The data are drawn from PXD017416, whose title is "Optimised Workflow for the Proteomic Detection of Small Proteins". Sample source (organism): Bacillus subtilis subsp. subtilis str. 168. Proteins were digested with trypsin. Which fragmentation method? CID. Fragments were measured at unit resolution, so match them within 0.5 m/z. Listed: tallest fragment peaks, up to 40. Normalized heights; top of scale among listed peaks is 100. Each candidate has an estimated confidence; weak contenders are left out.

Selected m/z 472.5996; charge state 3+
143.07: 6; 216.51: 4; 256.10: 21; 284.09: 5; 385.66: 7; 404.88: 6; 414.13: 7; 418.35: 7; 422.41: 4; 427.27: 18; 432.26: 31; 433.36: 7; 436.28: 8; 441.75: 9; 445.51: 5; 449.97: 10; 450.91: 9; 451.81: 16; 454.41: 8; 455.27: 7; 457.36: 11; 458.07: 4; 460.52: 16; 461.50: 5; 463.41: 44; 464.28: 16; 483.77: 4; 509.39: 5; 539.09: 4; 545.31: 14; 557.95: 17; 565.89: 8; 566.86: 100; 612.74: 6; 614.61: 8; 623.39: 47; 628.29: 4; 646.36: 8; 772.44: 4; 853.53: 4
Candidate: (cam)-LIDRNTTIPTSK
ID confidence: fair, 80%
Measured neutral mass: 1414.777 Da
Peaks accounted for: [(566.86, "y10++"), (623.39, "y11++"), (432.26, "y4"), (256.10, "a2"), (427.27, "b7-H2O++"), (557.95, "y10-H2O++"), (545.31, "y5"), (646.36, "y6"), (614.61, "y11-H2O++"), (436.28, "b7++"), (414.13, "y4-H2O"), (385.66, "b6++"), (433.36, "y4 M+1"), (143.07, "a1"), (284.09, "b2"), (509.39, "y9++"), (483.77, "b8-H2O++"), (853.53, "b7-H2O")]